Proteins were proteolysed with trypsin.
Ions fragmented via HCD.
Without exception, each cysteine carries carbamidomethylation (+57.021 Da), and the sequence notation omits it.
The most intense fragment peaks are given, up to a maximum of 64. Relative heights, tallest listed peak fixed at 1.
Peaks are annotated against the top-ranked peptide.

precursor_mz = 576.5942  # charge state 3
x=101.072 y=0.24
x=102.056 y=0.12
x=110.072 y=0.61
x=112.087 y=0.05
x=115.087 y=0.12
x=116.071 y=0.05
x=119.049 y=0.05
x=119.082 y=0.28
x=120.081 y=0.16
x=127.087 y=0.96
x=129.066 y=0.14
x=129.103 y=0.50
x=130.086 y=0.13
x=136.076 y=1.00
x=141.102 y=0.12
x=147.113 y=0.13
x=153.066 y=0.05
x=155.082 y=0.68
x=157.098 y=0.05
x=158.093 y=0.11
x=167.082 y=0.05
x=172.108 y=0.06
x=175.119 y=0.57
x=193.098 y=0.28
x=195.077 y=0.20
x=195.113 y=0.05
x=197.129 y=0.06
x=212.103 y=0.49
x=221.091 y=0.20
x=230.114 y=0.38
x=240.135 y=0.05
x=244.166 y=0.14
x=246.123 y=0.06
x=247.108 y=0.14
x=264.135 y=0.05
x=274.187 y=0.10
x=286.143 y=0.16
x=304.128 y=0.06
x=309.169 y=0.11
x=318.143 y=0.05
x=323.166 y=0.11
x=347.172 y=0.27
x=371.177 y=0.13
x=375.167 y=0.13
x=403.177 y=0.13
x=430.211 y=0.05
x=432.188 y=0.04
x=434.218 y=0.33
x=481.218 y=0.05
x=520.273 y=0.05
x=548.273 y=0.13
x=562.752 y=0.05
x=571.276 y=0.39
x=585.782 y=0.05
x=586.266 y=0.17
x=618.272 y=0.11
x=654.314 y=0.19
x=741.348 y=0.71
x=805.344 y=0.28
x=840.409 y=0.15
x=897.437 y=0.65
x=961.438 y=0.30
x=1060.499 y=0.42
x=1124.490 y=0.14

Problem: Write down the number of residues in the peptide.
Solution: It has 15 residues.

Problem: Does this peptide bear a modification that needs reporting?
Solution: Yes. To be listed: oxidation on M11.

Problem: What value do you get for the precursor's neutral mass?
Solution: The neutral mass is 1726.761 Da, from (m/z − 1.00728) × 3.

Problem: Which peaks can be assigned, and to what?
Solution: 175.119 [y1 +R], 274.187 [y2 +V], 434.218 [y3 +C], 571.276 [y4 +H], 286.143 [y4^2], 805.344 [y6 +SM[+15.9949]], 403.177 [y6^2], 961.438 [y8 +GV], 481.218 [y8^2], 1124.490 [y9 +Y], 562.752 [y9^2], 155.082 [b2 +GP], 212.103 [b3 +G], 375.167 [b4 +Y], 158.093 [y1-NH3], 654.314 [y5-CH4SO], 741.348 [y6-CH4SO], 371.177 [y6-CH4SO^2], 897.437 [y8-CH4SO], 1060.499 [y9-CH4SO], 618.272 [y10-NH3^2], 586.266 [b6-H2O], 127.087 [a2], 347.172 [a4], 129.103 [int(GV-CO)], 157.098 [int(GV)], 193.098 [int(GY-CO)], 221.091 [int(GY)], 230.114 [int(TQ)], 318.143 [int(PGY)], 101.072 [imm(Q)], 110.072 [imm(H)], 112.087 [imm(R-NH3)], 136.076 [imm(Y)]

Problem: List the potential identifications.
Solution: GPGYTQYGVSM[+15.9949]HCVR [confident, 99%]

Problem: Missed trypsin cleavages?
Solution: There are none.

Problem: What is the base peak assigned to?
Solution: m/z: 136.076 | Ion: imm(Y) | Description: the immonium ion of tyrosine

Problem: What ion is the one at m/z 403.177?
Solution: m/z 403.177 = y6^2; the last 6 residues (SMHCVR), charge 2+.